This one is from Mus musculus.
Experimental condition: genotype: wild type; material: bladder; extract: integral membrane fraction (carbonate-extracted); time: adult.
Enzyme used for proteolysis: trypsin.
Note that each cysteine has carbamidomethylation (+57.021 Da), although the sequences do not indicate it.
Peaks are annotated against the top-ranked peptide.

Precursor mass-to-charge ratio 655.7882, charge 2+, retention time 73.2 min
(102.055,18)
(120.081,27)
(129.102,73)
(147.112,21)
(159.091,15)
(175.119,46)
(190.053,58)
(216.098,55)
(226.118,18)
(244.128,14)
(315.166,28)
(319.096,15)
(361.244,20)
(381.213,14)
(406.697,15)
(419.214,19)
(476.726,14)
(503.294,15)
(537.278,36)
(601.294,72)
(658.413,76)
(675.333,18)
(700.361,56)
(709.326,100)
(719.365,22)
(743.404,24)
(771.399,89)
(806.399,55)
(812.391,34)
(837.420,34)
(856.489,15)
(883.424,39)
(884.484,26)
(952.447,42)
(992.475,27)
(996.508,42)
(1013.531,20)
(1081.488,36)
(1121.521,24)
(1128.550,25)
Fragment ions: 175.119 -> y1 +R; 503.294 -> y5; 719.365 -> y7 +SE; 806.399 -> y8 +S; 992.475 -> y9 +W; 1121.521 -> y10 +E; 190.053 -> b1 +[+42.0106]-M[+15.9949]; 319.096 -> b2 +E; 102.055 -> imm. E; 159.091 -> imm. W
Putative peptide: [+42.0106]-M[+15.9949]EWSSESAAVR 0.99
Monoisotopic mass: 1309.5609 Da | Intensity explained: 21% | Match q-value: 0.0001 | Protein match: Endoplasmic reticulum metallopeptidase 1 (Ermp1, Q3UVK0) | Position in protein: 1-11 | Taxon: Mus musculus
Likely interfering peptide: RDTVEVALEDKGDNTFR/3 at m/z 655.66, with 537.278 -> y4; 601.294 -> b5; 700.361 -> b6; 709.326 -> y6; 771.399 -> b7; 837.420 -> y7; 884.484 -> b8; 952.447 -> y8; 1013.531 -> b9; 1081.488 -> y9; 1128.550 -> b10